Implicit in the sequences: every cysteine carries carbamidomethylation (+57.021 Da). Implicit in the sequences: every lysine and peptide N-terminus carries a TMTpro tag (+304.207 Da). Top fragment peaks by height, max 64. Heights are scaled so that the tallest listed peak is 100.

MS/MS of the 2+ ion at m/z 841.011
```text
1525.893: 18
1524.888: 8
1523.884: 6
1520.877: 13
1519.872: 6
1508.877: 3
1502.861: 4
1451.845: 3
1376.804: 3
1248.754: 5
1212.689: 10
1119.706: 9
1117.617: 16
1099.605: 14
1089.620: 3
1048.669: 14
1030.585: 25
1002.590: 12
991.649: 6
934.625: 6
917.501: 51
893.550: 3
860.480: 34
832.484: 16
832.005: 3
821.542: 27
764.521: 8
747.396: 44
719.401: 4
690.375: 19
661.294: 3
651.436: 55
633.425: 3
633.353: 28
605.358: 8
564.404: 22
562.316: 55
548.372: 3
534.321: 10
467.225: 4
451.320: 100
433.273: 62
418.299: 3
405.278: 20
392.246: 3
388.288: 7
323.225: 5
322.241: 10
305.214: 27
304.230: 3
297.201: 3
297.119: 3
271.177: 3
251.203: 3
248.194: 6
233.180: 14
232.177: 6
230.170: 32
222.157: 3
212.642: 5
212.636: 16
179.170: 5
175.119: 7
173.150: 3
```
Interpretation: QEAGGLGISIK
Confidence: 99%
Could also be: n/a
Formula: C62[13C]14H131N15[15N]4O22
Calculated monoisotopic mass: 1680.0067 Da
Explained intensity: 77%
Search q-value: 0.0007
Protein match: Beta-2-syntrophin (Sntb2, D3ZMX6)
Organism: Rattus norvegicus
Observed mass: 1680.007 Da
Peaks accounted for:
305.21 cleaved tag
405.28 a1
433.27 b1
451.32 y1
534.32 a2
562.32 b2
564.40 y2
605.36 a3
633.35 b3
633.43 y3-H2O
651.44 y3
690.38 b4
719.40 a5
747.40 b5
764.52 y4
821.54 y5
832.01 p-H2O^2
832.48 a6
860.48 b6
917.50 b7
934.63 y6
991.65 y7
1002.59 a8
1030.59 b8
1048.67 y8
1089.62 a9
1099.61 b9-H2O
1117.62 b9
1119.71 y9
1212.69 b10-H2O
1248.75 y10

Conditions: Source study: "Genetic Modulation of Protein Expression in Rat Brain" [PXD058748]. The sample was taken from Rattus norvegicus. Peptides were generated by digestion with trypsin. Fragmentation was carried out by HCD, with Orbitrap Fusion as the instrument.